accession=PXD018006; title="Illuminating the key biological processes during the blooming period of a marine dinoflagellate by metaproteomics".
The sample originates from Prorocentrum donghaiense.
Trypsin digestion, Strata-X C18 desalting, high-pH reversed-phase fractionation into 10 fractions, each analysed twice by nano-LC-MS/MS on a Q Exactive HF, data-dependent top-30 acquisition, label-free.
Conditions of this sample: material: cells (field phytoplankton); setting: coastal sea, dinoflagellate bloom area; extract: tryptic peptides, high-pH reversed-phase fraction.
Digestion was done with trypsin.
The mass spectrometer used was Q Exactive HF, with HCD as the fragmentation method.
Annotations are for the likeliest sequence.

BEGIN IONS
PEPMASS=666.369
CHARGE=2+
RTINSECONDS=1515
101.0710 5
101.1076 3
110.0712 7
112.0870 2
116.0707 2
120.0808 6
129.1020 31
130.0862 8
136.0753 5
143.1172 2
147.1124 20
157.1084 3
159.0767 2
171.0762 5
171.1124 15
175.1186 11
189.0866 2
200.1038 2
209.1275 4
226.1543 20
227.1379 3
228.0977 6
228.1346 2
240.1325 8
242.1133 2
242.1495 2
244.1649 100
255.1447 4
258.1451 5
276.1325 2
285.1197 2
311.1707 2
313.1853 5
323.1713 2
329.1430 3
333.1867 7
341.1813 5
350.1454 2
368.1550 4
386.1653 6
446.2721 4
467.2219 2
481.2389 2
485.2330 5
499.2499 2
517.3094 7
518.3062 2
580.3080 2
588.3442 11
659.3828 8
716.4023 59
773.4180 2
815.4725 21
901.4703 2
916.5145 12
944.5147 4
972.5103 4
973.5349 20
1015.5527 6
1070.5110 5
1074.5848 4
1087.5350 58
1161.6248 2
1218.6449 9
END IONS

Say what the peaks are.
* 175.1186 = y1
* 333.1867 = y3
* 446.2721 = y4
* 517.3094 = y5
* 588.3442 = y6
* 659.3828 = y7
* 716.4023 = y8
* 815.4725 = y9
* 916.5145 = y10
* 973.5349 = y11
* 1074.5848 = y12
* 1161.6248 = y13
* 1218.6449 = y14
* 171.1124 = b2
* 258.1451 = b3
* 157.1084 = y1-H2O
* 240.1325 = b3-H2O
* 341.1813 = b4-H2O
* 499.2499 = b6-H2O
* 143.1172 = a2
* 200.1038 = GAA internal
* 228.1346 = VGA internal
* 242.1495 = ALG internal
* 313.1853 = AALG internal
* 112.0870 = R-NH3 immonium

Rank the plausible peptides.
- IGSTGTVGAAALGTR	99%

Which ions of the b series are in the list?
b2 and b3.

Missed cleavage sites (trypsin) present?
None.

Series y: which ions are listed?
y1, y3, y4, y5, y6, y7, y8, y9, y10, y11, y12, y13 and y14.

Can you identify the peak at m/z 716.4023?
The ion y8 accounts for m/z 716.4023: the last 8 residues (GAAALGTR), charge 1+.